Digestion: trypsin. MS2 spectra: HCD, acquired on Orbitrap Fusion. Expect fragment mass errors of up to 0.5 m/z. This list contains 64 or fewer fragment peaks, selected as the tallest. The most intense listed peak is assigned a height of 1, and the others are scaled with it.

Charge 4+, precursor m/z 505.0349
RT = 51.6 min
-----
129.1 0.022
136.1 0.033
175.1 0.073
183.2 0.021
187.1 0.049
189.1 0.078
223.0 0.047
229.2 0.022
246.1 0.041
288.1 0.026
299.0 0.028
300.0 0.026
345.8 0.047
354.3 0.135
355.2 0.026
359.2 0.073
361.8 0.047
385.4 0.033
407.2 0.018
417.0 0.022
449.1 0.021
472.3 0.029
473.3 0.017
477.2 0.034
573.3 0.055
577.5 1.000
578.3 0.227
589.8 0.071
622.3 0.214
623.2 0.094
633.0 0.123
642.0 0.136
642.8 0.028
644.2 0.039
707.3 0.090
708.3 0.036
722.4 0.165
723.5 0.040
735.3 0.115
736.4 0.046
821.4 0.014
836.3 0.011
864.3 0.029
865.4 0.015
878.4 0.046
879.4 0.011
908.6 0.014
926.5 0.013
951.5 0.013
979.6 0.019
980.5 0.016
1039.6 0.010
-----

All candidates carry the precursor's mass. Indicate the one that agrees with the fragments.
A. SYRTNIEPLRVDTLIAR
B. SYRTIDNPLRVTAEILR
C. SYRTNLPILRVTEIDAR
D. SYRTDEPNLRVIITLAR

A, peptide SYRTNIEPLRVDTLIAR.

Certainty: near certain
Fragment ions:
* 136.1 = imm. Y
* 175.1 = y1
* 223.0 = a2
* 229.2 = y2-NH3
* 246.1 = y2
* 359.2 = y3
* 407.2 = b3
* 573.3 = y5
* 577.5 = y10²⁺
* 622.3 = b5
* 623.2 = b5 isotope
* 633.0 = y11-H2O²⁺
* 642.0 = y11²⁺
* 707.3 = a6
* 735.3 = b6
* 736.4 = b6 isotope
* 864.3 = b7
* 865.4 = b7 isotope